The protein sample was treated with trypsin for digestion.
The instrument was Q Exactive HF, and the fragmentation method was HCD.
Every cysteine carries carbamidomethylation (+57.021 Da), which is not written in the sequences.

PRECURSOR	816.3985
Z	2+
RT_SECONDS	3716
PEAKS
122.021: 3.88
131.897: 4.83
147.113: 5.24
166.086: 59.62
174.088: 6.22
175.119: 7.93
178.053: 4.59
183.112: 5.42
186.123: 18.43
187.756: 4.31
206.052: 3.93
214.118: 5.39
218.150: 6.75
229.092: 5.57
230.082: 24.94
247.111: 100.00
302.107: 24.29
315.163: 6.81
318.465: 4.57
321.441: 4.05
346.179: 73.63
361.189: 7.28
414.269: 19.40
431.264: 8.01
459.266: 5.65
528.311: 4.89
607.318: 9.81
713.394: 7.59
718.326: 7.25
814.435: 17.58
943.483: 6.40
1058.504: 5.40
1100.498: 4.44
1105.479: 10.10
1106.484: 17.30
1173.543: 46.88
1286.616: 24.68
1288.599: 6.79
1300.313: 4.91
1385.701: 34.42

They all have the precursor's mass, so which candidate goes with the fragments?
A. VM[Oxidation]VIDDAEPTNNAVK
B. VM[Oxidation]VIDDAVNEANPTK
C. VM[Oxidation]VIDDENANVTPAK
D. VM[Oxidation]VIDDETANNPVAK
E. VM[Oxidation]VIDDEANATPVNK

Choose D, VM[Oxidation]VIDDETANNPVAK. Matching b and y ions: 10 for A, 9 for B, 11 for C, 14 for D and 10 for E.

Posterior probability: 99%
Interpreted peaks:
b2+ 247.111
b3+ 346.179
y11+ 1173.543
y13+ 1385.701
y12+ 1286.616
y4+ 414.269
y8+ 814.435
y7+ 713.394
y2+ 218.150
y9+ 943.483
b4+ 459.266
internal NN 229.092
b2-CH4SO+ 183.112
y10+ 1058.504
y1+ 147.113
y5+ 528.311